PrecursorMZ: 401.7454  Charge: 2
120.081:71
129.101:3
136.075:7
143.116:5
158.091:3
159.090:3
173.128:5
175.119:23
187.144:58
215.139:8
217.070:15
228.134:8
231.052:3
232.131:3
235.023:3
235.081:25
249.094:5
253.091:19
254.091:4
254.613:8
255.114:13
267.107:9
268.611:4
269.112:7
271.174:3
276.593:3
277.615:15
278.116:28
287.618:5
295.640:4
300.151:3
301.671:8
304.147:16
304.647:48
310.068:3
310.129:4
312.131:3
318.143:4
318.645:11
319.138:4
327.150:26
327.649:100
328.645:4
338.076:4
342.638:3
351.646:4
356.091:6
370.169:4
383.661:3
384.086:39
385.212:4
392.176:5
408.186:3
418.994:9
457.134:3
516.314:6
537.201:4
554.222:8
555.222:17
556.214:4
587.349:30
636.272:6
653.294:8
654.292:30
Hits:
- VTVWLGK (speculative)
- TIADIIR isolated at M+1 (speculative)
The evidence is split between these peptides.
Observed mass: 801.476 Da
Fragment ions (best match):
mz,ion
129.101,y1-H2O
159.090,Imm-W
173.128,a2

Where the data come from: The sample derives from Mus musculus. Recorded for this sample: material: prostate tissue small extracellular vesicles; extract: ultracentrifugation with iodixanol density cushion. The digestion used trypsin. Precursors were fragmented using HCD; instrument: Q Exactive HF.